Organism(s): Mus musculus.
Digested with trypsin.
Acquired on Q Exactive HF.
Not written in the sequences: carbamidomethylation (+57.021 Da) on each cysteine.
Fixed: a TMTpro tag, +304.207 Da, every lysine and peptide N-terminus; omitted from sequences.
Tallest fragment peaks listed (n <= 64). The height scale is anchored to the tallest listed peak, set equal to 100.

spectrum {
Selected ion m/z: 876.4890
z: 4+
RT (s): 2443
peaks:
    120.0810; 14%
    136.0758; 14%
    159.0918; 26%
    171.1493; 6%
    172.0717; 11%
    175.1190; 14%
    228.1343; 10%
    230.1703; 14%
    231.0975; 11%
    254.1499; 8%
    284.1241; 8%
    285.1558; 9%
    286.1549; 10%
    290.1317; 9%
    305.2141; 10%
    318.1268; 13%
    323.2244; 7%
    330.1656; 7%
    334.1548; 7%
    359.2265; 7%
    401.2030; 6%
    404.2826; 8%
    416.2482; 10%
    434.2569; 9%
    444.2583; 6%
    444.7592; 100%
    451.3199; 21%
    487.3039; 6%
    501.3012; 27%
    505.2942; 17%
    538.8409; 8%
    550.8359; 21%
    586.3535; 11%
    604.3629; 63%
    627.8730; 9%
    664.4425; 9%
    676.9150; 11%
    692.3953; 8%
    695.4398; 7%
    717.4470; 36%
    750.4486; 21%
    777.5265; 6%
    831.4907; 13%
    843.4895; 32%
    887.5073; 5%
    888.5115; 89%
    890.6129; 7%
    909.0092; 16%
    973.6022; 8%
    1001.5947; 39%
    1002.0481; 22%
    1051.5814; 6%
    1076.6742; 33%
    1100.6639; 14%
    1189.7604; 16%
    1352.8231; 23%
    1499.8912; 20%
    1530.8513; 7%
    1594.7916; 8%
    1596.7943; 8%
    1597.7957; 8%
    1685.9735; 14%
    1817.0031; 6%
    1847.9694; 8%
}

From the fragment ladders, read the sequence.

Converting the precursor at m/z 876.4890 (4+) to neutral mass gives 3501.927 Da.

Stepping through the y ions from the C-terminus, beginning from water plus a proton (19.018):
y1 175.1190: +156.1012 = R
y3 664.4425: +489.3235 = a gap (could be G + K(+304.21), in either order)
y4 777.5265: +113.0840 = L/I
y5 890.6129: +113.0864 = L/I
y 1076.6742: +186.0613 = a gap (could be W, or A + D, or E + G, in either order)
y 1189.7604: +113.0862 = L/I
y 1352.8231: +163.0627 = Y
y 1499.8912: +147.0681 = F
y 1685.9735: +186.0823 = W
y 1817.0031: +131.0296 = M
From the last y ion to the whole peptide (MH+): 1685.93 = a stretch that the mass alone does not identify

With a proton (1.007) as the starting point, the b ladder from the N-terminus reads:
b1 434.2569: +433.2496 = E with the terminal +304.21
b2 505.2942: +71.0373 = A
b3 604.3629: +99.0687 = V
b4 717.4470: +113.0841 = L/I
b5 831.4907: +114.0437 = N
b6 888.5115: +57.0208 = G
b7 1001.5947: +113.0832 = L/I
b8 1100.6639: +99.0692 = V

Between the cleavages of b 1100.6639 and y 1817.0031, by the precursor mass: 586.27 = a stretch that the mass alone does not identify

From these steps alone: EAVLNGLV(586.27 Da)MWFYL(186.0613 Da)LL(489.3235 Da)R. L stands for leucine or isoleucine, which have the same mass.

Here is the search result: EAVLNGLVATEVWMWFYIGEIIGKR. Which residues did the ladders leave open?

ATEVW weighs 586.275, for the gap of 586.27.
GE weighs 186.064, for the gap of 186.0613.
GK[TMTpro] weighs 489.324, for the gap of 489.3235.
Total: 3501.934 Da calculated, 3501.927 Da from the precursor.

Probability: 99%
Peak identities: 120.0810 (immonium F); 136.0758 (immonium Y); 159.0918 (immonium W); 172.0717 (internal NG); 175.1190 (y(1)); 228.1343 (internal LN); 231.0975 (internal TE); 285.1558 (internal LNG); 286.1549 (internal VW); 290.1317 (internal WM-CO); 305.2141 (intact tag); 318.1268 (internal WM); 330.1656 (internal TEV); 334.1548 (internal WF); 401.2030 (internal VATE); 434.2569 (b(1)); 505.2942 (b(2)); 538.8409 (y(7)^2+); 586.3535 (b(3)-H2O); 604.3629 (b(3)); 664.4425 (y(3)); 676.9150 (y(9)^2+); 717.4470 (b(4)); 750.4486 (y(10)^2+); 777.5265 (y(4)); 831.4907 (b(5)); 843.4895 (y(11)^2+); 888.5115 (b(6)); 890.6129 (y(5)); 909.0092 (y(12)^2+); 973.6022 (a(7)); 1001.5947 (b(7)); 1002.0481 (y(13)^2+); 1051.5814 (y(14)^2+); 1076.6742 (y(7)); 1100.6639 (b(8)); 1189.7604 (y(8)); 1352.8231 (y(9)); 1499.8912 (y(10)); 1685.9735 (y(11)); 1817.0031 (y(12))